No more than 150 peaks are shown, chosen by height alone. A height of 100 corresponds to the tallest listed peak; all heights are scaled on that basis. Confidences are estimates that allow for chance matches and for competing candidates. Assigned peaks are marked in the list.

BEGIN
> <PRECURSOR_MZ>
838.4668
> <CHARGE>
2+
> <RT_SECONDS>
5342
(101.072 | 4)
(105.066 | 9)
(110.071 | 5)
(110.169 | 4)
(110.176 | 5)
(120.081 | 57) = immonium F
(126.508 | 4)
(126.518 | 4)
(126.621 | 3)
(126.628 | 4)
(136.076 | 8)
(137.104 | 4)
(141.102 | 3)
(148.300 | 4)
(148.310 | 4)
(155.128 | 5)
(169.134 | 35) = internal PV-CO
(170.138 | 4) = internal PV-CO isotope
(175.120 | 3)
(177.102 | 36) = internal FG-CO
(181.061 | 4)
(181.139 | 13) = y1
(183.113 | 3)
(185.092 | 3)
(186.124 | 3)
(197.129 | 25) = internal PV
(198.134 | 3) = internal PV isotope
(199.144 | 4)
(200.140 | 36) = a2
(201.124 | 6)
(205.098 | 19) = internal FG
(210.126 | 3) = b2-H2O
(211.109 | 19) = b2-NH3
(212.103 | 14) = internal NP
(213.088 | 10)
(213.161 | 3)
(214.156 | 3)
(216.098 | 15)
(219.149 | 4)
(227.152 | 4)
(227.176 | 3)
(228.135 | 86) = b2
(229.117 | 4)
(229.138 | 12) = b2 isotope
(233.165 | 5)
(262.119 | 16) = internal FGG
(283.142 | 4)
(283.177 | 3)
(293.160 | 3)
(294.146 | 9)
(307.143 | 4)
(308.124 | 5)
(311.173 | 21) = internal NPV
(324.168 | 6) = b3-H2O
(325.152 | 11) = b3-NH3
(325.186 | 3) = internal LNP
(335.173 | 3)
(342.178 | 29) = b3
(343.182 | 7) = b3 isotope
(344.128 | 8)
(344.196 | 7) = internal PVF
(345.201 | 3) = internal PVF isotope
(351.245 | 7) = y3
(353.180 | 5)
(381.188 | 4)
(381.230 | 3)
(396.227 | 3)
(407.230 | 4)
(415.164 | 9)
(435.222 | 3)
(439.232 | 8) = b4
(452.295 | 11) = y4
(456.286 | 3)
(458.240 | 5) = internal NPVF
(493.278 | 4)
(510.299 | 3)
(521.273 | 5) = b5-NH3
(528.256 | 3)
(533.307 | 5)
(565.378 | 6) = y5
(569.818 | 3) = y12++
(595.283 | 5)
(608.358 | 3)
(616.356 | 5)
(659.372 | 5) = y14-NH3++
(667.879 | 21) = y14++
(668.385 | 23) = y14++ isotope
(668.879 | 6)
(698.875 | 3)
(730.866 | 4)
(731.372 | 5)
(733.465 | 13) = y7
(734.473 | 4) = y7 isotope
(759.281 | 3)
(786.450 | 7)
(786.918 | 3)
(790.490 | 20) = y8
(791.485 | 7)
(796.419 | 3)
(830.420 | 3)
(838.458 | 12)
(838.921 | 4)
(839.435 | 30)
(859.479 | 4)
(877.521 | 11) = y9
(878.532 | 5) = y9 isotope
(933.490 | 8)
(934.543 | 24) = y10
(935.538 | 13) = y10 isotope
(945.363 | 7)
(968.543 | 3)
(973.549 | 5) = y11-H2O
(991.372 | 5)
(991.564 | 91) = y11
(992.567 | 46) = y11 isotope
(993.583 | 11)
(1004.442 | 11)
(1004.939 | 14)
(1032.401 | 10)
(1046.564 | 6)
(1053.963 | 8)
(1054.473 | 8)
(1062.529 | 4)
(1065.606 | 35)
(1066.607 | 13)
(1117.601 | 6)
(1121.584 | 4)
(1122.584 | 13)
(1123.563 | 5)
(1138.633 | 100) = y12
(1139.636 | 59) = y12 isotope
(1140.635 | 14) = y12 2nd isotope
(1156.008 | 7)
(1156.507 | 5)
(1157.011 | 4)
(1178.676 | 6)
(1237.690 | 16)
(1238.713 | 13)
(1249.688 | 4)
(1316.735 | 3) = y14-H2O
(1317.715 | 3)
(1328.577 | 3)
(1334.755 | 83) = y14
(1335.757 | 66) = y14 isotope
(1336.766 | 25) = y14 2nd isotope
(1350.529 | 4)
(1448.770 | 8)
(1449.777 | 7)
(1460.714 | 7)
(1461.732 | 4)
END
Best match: NLNPVFGGSGPALTGLR(+6.02)
Conf.: 99%
Elemental formula: C68[13C]6H120N22O22; Calculated monoisotopic mass: 1674.9149 Da; Precursor mass error: +2.5 ppm; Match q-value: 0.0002; Order not fixed by the main ion series: N1-L2, P11-A12, G15-L16

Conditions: The sample under study is from Homo sapiens. Sample details: strain: SNU-1; material: cells; health: stomach cancer; fraction: fraction 7. Proteolysis: trypsin. Spectra from Q Exactive, fragmentation method HCD.